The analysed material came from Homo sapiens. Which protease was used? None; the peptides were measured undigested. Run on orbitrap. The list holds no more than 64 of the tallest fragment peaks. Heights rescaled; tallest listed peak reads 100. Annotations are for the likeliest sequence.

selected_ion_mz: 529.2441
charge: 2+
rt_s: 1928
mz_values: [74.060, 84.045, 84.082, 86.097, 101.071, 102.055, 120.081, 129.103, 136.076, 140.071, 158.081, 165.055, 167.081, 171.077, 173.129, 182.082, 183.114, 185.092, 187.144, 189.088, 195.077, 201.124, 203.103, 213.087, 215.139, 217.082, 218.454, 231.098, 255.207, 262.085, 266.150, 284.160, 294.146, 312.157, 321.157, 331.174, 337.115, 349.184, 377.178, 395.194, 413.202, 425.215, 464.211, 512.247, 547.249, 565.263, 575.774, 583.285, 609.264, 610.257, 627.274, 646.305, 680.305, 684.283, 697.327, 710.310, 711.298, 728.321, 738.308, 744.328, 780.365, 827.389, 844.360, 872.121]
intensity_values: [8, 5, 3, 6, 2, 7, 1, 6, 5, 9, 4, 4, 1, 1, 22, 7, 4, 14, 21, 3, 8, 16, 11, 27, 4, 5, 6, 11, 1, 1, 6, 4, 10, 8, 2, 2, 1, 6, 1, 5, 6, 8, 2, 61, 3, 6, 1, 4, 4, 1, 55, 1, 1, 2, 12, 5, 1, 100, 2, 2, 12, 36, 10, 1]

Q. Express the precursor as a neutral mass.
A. Using (m/z − 1.00728) × 2, the mass is 1056.474 Da.

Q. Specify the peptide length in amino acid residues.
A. 9 residues.

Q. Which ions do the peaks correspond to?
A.
y6: 728.321
y4: 512.247
y5: 627.274
y7: 827.389
b2-H2O: 213.087
TV-CO internal: 173.129
TV internal: 201.124
a2: 203.103
b2: 231.098
immonium T: 74.060
b3-H2O: 312.157
y3: 425.215
a1: 102.055
y1: 182.082
b4-H2O: 413.202
TD internal: 217.082
immonium Y: 136.076
y6-H2O: 710.310
immonium E-H2O: 84.045
TV-H2O internal: 183.114
y5-H2O: 609.264
TD-CO internal: 189.088
y2-NH3: 321.157
SSR internal: 331.174
y6-NH3: 711.298

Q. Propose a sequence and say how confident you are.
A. ETVTDSSRY (99%)
Another precursor seems to contribute: TLM[Oxidation]NAYSSR [z=2] - b2 215.139, y3 349.184, y5 583.285, y6 697.327, y7 844.360